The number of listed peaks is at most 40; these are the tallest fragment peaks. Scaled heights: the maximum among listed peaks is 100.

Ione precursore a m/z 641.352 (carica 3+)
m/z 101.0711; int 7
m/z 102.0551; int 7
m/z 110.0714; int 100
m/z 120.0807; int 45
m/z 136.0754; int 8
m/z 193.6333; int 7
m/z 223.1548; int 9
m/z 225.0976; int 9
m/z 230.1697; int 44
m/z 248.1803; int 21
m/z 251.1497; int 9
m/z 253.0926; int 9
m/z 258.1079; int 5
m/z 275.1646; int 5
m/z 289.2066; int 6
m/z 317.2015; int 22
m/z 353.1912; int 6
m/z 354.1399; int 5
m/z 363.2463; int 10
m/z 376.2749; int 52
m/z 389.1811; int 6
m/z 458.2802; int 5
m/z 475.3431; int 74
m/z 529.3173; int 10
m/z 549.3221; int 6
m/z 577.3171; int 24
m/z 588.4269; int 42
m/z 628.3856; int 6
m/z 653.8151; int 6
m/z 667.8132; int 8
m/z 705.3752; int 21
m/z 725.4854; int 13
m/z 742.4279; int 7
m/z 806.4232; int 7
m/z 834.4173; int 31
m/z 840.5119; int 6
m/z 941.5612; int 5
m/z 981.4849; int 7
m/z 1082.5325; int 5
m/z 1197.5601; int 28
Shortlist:
* (tmt)-SPYQEFTDHLVK(tmt) [secure]
Formula: C83[13C]8H138N18[15N]2O25 | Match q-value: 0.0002 | Species: Mus musculus | Neutral mass: 1921.034 Da
Peak annotations:
ion	m/z
imm(Q)	101.0711
imm(E)	102.0551
imm(H)	110.0714
imm(F)	120.0807
imm(Y)	136.0754
internal HL-28	223.1548
internal DH-28	225.0976
tag ion	230.1697
internal HL	251.1497
internal DH	253.0926
internal QE	258.1079
a1	289.2066
b1	317.2015
internal TDH	354.1399
y4^2	363.2463
y1	376.2749
internal PYQ	389.1811
y2	475.3431
a3	549.3221
b3	577.3171
y3	588.4269
b9^2	667.8132
b4	705.3752
y4	725.4854
a5	806.4232
b5	834.4173
y5	840.5119
y6	941.5612
b6	981.4849
b7	1082.5325
b8	1197.5601

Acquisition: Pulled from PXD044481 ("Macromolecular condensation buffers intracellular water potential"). The sample under study is from Mus musculus. Lysis in urea, Lys-C/trypsin digestion, TMT10plex labelling, pooled, basic pH reverse-phase fractionation into 18 fractions, nanoLC-MS/MS on Q Exactive Plus, data-dependent acquisition. The protease used was trypsin. Peptides were fragmented with HCD.